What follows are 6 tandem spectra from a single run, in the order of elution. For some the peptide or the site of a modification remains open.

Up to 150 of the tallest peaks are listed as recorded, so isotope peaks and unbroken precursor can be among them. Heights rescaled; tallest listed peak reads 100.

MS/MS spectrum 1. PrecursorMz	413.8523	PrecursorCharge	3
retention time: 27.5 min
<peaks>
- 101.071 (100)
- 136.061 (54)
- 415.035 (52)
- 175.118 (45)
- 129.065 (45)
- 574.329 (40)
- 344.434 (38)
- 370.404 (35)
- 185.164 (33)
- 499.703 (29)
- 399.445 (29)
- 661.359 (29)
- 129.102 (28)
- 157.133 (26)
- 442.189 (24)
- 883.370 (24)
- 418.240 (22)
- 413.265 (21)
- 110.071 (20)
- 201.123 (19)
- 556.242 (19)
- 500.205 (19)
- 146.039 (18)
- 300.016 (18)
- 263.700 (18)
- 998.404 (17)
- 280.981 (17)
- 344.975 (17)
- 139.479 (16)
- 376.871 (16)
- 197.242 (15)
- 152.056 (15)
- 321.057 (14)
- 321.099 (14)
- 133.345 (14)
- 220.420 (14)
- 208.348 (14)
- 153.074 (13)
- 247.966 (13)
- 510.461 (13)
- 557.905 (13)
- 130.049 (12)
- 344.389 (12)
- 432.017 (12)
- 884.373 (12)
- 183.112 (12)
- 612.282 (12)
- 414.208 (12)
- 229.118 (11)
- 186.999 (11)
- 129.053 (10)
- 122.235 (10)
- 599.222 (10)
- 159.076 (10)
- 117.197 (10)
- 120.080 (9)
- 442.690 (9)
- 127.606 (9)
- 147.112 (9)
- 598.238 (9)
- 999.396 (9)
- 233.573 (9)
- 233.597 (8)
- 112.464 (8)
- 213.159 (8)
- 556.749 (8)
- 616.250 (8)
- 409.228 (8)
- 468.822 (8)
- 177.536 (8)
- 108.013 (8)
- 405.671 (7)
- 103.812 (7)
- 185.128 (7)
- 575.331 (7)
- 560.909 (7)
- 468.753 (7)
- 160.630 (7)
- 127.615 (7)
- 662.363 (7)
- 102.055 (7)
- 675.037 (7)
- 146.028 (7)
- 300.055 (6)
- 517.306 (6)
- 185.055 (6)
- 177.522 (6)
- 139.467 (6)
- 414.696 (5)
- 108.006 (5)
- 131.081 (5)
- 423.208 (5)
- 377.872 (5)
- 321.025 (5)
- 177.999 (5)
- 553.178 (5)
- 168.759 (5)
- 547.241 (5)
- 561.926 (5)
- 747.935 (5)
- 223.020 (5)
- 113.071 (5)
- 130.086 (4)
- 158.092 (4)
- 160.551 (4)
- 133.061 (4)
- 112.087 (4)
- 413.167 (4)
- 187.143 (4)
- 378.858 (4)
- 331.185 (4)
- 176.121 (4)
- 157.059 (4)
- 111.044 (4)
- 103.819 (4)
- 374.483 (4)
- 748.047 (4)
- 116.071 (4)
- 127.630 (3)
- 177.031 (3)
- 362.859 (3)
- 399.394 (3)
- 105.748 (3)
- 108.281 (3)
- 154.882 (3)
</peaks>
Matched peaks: 175.118 = y1; 418.240 = y3; 517.306 = y4; 574.329 = y5; 661.359 = y6; 331.185 = y6(2+); 883.370 = y7; 442.189 = y7(2+); 998.404 = y8; 499.703 = y8(2+); 556.242 = y9(2+); 129.065 = b2; 158.092 = y1-NH3; 547.241 = y9-H2O(2+); 101.071 = a2; 112.087 = R-NH3 immonium; 176.121 = y1 iso1; 442.690 = y7(2+) iso1; 500.205 = y8(2+) iso1; 556.749 = y9(2+) iso1; 575.331 = y5 iso1; 662.363 = y6 iso1; 884.373 = y7 iso1
Candidates: {"GALDC(+119.00)SGVKDR": 0.90}
Measured neutral mass: 1238.535 Da

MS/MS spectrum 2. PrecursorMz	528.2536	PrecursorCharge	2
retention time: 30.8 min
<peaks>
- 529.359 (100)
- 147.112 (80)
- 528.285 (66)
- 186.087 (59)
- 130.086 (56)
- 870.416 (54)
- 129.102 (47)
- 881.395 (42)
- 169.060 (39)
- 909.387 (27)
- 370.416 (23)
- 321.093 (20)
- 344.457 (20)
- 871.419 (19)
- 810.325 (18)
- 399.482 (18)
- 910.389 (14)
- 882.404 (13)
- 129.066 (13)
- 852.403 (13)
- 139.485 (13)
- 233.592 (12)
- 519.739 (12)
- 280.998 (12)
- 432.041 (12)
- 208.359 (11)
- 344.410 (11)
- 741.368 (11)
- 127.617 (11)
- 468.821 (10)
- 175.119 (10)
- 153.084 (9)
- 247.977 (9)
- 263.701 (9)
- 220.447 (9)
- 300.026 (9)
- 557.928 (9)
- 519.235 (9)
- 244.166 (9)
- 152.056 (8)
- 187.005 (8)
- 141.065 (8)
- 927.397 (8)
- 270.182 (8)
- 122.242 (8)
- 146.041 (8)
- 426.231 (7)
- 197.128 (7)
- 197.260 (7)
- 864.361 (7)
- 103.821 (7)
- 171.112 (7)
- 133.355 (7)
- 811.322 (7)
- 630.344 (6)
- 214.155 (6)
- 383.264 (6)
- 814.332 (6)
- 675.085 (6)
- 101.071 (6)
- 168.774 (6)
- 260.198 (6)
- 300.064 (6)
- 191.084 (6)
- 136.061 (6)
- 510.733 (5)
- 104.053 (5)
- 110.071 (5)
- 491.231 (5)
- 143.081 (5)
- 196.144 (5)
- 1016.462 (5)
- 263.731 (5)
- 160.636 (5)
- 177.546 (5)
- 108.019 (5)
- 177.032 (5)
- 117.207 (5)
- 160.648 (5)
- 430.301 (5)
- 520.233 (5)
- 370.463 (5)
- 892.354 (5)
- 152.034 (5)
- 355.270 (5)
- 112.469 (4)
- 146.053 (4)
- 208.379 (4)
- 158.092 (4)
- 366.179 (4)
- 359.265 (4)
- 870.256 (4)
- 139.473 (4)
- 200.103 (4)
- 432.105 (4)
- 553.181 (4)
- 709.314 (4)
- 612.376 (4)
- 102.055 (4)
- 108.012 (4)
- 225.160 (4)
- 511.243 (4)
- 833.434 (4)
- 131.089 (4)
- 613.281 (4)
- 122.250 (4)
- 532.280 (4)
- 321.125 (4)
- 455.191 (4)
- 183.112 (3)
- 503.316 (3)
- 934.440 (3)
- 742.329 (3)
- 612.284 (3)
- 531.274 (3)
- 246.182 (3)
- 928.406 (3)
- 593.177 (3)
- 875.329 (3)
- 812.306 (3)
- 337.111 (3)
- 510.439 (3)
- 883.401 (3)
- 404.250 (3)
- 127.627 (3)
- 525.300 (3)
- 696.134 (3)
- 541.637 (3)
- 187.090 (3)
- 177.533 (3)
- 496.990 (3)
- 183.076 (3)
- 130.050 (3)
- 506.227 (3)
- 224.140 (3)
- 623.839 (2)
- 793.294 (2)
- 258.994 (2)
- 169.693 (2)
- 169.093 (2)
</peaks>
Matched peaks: 147.112 = y1; 246.182 = y2; 404.250 = y4; 503.316 = y5; 741.368 = y7; 870.416 = y8; 186.087 = b2; 553.181 = b5; 810.325 = b8; 909.387 = b9; 129.102 = y1-H2O; 130.086 = y1-NH3; 852.403 = y8-H2O; 491.231 = y9-NH3(2+); 169.060 = b2-NH3; 793.294 = b8-NH3; 892.354 = b9-NH3; 158.092 = a2; 881.395 = a9; 519.235 = precursor-H2O(2+); 519.739 = precursor-NH3(2+); 101.071 = Q immonium; 102.055 = E immonium; 131.089 = y1-NH3 iso1; 187.090 = b2 iso1; 811.322 = b8 iso1; 871.419 = y8 iso1; 882.404 = a9 iso1; 883.401 = a9 iso2; 910.389 = b9 iso1
Candidates: {"GQESEVTGVK with a sodium ion in place of a proton (+21.982 Da); the site is not settled": 0.90}
Measured neutral mass: 1054.493 Da

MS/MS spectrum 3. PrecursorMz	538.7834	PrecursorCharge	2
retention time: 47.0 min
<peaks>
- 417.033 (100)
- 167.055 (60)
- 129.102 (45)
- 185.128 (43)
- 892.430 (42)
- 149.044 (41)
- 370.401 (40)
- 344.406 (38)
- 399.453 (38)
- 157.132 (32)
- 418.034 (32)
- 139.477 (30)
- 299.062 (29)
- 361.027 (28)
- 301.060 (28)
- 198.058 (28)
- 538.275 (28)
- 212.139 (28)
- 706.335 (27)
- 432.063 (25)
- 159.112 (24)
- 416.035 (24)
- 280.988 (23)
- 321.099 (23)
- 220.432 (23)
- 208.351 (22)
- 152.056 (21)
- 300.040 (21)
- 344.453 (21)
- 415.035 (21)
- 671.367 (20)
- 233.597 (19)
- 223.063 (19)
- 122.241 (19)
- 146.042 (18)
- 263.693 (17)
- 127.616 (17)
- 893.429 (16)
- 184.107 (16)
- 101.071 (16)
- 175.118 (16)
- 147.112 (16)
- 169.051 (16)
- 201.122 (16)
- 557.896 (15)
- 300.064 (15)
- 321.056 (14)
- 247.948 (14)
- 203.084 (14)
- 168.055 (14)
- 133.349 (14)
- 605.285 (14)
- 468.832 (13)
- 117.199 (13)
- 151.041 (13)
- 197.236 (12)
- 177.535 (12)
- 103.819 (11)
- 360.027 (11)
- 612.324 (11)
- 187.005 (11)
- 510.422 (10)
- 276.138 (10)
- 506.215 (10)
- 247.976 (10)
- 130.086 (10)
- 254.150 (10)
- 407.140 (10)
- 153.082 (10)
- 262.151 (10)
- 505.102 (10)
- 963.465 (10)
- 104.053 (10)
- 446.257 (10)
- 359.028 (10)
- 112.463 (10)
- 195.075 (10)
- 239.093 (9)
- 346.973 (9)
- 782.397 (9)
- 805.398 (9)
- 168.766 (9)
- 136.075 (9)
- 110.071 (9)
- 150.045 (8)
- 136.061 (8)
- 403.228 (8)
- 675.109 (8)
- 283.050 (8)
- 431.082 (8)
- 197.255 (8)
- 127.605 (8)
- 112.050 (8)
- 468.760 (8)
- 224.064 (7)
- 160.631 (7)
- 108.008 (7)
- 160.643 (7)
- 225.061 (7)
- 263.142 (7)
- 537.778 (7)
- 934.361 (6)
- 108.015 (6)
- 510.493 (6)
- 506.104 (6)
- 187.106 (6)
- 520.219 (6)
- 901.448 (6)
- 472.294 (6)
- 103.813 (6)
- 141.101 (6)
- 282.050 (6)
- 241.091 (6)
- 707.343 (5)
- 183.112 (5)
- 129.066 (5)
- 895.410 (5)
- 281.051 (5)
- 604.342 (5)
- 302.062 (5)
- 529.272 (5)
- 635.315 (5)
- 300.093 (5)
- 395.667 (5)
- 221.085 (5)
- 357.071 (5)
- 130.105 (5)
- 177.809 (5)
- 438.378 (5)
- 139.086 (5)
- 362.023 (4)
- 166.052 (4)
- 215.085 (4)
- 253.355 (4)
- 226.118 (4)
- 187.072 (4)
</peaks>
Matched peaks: 175.118 = y1; 262.151 = y2; 506.215 = y4; 605.285 = y5; 706.335 = y6; 805.398 = y7; 892.430 = y8; 963.465 = y9; 185.128 = b2; 254.150 = b3-H2O; 157.132 = a2; 707.343 = y6 iso1; 893.429 = y8 iso1
Candidates: {"LASVTVEDSR": 0.90}
Measured neutral mass: 1075.552 Da

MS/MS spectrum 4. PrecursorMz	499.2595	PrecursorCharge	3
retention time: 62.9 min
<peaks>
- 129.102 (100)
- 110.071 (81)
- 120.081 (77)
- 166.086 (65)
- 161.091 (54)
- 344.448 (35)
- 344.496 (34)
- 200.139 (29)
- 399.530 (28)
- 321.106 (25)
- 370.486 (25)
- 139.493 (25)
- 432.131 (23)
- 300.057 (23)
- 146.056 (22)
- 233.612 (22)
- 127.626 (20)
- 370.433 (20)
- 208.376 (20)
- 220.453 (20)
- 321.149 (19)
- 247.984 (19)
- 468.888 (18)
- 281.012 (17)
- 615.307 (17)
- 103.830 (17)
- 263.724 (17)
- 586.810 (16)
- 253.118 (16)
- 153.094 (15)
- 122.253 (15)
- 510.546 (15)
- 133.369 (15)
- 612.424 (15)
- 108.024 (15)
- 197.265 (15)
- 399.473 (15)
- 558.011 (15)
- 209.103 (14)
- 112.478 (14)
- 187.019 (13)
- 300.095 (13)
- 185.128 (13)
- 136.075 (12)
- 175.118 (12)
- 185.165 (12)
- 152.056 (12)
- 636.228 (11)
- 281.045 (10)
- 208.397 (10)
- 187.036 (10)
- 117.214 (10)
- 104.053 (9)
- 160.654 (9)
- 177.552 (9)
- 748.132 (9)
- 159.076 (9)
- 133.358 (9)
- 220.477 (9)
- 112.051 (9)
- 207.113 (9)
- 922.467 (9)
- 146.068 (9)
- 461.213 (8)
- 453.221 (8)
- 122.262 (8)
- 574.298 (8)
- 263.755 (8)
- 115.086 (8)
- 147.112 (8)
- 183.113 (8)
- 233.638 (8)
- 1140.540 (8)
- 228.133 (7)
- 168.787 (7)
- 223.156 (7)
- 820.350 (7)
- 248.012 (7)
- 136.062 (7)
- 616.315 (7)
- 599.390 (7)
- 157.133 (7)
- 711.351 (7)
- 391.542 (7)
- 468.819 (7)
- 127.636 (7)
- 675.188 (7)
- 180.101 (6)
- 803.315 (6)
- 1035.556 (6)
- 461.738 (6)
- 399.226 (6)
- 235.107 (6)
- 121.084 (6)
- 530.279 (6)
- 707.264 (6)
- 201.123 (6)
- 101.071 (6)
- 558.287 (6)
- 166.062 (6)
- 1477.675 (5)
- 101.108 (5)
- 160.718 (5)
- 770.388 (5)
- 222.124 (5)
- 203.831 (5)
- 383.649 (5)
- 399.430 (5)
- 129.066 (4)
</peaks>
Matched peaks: 166.086 = y1; 253.118 = y2; 461.213 = y4; 574.298 = y5; 711.351 = y6; 1140.540 = y11; 558.287 = b5; 615.307 = b6; 922.467 = b9; 461.738 = b9(2+); 1035.556 = b10; 586.810 = b11(2+); 235.107 = y2-H2O; 453.221 = b9-NH3(2+); 101.108 = a1; 228.133 = int(GVA); 101.071 = Q immonium; 110.071 = H immonium; 120.081 = F immonium; 121.084 = F immonium iso1; 616.315 = b6 iso1
Candidates: {"KQVSDGVAHIHASF": 0.98}
Measured neutral mass: 1494.757 Da

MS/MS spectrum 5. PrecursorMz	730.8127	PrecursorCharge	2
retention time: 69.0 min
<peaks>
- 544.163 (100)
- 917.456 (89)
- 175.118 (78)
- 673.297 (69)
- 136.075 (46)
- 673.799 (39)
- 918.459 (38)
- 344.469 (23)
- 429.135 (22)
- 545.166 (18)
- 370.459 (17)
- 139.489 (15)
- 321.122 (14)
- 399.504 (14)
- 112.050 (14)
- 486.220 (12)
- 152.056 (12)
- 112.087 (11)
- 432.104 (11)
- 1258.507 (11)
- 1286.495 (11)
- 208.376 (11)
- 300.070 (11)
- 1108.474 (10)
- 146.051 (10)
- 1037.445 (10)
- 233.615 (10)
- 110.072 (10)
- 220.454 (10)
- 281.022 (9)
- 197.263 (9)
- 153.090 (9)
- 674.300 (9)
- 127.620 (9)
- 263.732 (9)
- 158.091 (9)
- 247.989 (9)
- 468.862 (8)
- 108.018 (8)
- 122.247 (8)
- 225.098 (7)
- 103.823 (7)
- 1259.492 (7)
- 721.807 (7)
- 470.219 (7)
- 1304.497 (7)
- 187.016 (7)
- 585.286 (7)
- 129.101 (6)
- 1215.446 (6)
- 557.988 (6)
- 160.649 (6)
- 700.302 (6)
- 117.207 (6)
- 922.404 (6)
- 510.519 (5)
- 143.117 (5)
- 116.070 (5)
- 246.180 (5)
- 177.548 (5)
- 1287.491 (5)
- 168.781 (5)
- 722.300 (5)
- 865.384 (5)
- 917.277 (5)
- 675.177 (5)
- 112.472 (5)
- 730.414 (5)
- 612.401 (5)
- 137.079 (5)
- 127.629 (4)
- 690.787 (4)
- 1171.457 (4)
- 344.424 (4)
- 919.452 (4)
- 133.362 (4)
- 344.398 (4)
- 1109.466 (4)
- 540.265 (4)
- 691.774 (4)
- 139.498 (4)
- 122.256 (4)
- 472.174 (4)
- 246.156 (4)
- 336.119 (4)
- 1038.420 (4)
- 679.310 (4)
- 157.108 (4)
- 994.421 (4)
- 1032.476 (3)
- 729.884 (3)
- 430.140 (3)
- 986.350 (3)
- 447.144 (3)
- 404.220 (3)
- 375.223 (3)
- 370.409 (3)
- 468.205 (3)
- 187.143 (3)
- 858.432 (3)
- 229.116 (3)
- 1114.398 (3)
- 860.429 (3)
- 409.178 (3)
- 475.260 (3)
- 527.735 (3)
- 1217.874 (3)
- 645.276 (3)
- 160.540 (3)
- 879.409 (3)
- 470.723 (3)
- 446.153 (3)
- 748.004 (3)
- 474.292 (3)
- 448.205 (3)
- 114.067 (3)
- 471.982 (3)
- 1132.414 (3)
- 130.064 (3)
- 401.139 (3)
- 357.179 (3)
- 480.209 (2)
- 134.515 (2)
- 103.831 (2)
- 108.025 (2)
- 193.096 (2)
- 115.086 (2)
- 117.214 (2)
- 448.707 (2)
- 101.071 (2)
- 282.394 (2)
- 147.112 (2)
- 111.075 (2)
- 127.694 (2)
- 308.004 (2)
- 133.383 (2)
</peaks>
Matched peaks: no ion series assigned
Candidates: not identified
Measured neutral mass: 1459.611 Da

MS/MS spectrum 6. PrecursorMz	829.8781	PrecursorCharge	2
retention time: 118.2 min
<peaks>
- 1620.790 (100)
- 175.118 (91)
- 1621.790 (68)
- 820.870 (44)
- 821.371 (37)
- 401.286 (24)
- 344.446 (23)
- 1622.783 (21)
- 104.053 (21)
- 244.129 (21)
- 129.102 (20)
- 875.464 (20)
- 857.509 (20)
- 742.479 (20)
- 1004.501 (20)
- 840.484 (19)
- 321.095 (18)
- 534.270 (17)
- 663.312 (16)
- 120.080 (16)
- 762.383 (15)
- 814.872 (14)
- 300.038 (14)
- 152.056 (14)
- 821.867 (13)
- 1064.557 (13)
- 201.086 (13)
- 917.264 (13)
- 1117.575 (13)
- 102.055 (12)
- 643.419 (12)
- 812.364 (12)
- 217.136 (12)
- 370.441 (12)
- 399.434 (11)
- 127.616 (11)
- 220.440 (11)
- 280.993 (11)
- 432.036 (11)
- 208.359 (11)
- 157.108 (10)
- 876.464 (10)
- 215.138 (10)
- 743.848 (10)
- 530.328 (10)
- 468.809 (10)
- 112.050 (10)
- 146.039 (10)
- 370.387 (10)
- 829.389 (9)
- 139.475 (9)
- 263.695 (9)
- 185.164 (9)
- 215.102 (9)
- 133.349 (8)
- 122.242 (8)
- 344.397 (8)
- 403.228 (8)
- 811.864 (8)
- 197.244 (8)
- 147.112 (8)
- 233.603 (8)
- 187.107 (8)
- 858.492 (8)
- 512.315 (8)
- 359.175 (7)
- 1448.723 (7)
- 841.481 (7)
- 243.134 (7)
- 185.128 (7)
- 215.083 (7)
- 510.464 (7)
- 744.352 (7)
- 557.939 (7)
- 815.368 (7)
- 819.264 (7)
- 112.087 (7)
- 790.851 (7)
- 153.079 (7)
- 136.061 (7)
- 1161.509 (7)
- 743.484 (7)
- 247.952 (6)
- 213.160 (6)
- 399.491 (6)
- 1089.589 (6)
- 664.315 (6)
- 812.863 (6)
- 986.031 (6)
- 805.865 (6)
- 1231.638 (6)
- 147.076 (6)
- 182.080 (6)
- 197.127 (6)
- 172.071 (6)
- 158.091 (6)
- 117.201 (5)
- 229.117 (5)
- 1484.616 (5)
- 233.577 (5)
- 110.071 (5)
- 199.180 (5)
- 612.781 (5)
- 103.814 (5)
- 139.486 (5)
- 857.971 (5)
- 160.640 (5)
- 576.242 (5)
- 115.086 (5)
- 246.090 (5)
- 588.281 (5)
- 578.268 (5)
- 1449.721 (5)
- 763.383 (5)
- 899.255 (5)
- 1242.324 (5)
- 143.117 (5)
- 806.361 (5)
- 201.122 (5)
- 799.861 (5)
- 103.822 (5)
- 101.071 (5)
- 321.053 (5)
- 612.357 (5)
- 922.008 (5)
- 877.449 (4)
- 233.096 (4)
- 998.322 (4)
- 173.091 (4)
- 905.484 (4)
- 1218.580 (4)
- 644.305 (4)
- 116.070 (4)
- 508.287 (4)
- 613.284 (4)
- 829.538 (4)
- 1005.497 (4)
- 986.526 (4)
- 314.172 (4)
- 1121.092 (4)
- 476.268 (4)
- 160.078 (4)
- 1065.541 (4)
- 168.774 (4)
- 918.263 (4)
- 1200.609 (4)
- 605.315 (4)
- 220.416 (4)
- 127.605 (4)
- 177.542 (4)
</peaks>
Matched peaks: 175.118 = y1; 401.286 = y3; 530.328 = y4; 643.419 = y5; 742.479 = y6; 857.509 = y7; 1117.575 = y9; 1448.723 = y12; 917.264 = b8; 1484.616 = b13; 157.108 = y1-H2O; 158.091 = y1-NH3; 512.315 = y4-H2O; 840.484 = y7-NH3; 899.255 = b8-H2O; 998.322 = b9-H2O; 820.870 = precursor-H2O(2+); 102.055 = E immonium; 104.053 = M immonium; 112.087 = R-NH3 immonium; 743.484 = y6 iso1; 821.371 = precursor-H2O(2+) iso1; 821.867 = precursor-H2O(2+) iso2; 841.481 = y7-NH3 iso1; 918.263 = b8 iso1; 1449.721 = y12 iso1
Candidates: {"GDMLSMEDVLEILR with a calcium ion in place of two protons (+37.947 Da); the site is not settled": 0.90}
Measured neutral mass: 1657.742 Da

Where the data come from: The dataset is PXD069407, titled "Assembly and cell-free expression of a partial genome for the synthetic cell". Sample details: material: cell-free expression reaction (PURE system); time: 16 h at 37 °C; extract: tryptic digest. Cleavage enzyme: trypsin. Spectra from Q Exactive.